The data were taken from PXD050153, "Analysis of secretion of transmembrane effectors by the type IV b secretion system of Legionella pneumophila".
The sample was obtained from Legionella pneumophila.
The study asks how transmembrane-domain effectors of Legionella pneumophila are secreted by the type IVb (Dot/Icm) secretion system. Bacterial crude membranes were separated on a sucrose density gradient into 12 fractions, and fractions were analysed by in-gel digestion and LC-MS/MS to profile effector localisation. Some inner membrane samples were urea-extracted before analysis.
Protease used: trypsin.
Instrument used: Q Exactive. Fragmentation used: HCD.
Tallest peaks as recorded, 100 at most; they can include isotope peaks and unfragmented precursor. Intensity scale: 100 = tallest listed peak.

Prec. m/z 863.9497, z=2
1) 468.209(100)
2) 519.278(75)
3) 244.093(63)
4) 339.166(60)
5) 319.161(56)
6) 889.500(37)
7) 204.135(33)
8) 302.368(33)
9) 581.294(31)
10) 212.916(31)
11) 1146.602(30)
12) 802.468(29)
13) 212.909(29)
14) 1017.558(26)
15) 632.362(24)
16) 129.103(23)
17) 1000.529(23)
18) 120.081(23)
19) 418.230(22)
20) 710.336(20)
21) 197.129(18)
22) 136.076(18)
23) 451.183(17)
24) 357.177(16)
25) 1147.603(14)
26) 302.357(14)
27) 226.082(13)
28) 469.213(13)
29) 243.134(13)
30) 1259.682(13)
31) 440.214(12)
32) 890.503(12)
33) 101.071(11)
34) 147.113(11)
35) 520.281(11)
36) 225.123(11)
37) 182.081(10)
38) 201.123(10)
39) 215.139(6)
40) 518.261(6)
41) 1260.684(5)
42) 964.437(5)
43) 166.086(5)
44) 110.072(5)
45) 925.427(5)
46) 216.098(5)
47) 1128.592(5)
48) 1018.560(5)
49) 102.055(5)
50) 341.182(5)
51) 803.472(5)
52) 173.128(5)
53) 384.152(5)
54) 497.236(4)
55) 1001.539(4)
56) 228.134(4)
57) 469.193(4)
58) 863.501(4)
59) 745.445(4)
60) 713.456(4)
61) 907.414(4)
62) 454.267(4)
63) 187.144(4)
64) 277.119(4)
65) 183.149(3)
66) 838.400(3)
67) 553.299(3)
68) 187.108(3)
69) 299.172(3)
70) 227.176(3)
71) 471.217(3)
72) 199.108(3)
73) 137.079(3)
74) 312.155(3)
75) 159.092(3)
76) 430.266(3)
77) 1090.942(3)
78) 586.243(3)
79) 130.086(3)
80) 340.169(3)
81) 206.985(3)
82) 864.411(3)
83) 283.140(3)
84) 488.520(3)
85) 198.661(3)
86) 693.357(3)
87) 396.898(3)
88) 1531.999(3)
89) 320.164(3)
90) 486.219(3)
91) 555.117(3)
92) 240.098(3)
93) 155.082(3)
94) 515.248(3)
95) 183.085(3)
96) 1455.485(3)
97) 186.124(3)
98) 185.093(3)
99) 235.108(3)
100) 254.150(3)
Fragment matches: y1 +K = 147.113 | y2 +G = 204.135 | y3 +D = 319.161 | y4 +V = 418.230 | y5 +T = 519.278 | y6 +I = 632.362 | y7 +L = 745.445 | y8 +G = 802.468 | y9 +S = 889.500 | y10 +Q = 1017.558 | y11 +E = 1146.602 | y12 +L = 1259.682 | b2 +[Gln->pyro-Glu]-QI = 225.123 | b3 +N = 339.166 | b4 +E = 468.209 | b5 +L = 581.294 | b6 +E = 710.336 | b7 +Q = 838.400 | b8 +S = 925.427 | y1-H2O = 129.103 | y1-NH3 = 130.086 | y2-H2O = 186.124 | y2-NH3 = 187.108 | y10-NH3 = 1000.529 | y11-H2O = 1128.592 | b4-NH3 = 451.183 | b8-H2O = 907.414 | b9-H2O = 964.437 | a2 = 197.129 | a4 = 440.214 | a5 = 553.299 | int(TV-CO) = 173.128 | int(IT-CO) = 187.144 | int(TV) = 201.123 | int(IT) = 215.139 | int(QS) = 216.098 | int(NE-H2O) = 226.082 | int(LI) = 227.176 | int(IN) = 228.134 | int(EL) = 243.134 | int(NE) = 244.093 | int(INE) = 357.177 | int(NELE) = 486.219 | Q immonium = 101.071 | E immonium = 102.055 | y3 iso1 = 320.164 | b3 iso1 = 340.169 | b4 iso1 = 469.213 | y5 iso1 = 520.281 | y8 iso1 = 803.472 | y9 iso1 = 890.503 | y10-NH3 iso1 = 1001.539 | y10 iso1 = 1018.560 | y11 iso1 = 1147.603 | y12 iso1 = 1260.684
Best candidate: [Gln->pyro-Glu]-QINELEQSGLITVDGK (almost certain)
Molecular formula: C74H123N19O28
Precursor mass error: +3.7 ppm
Explained intensity: 77%
Backbone bonds with an ion: 14 of 15
Stretches of unproven order: Q1-I2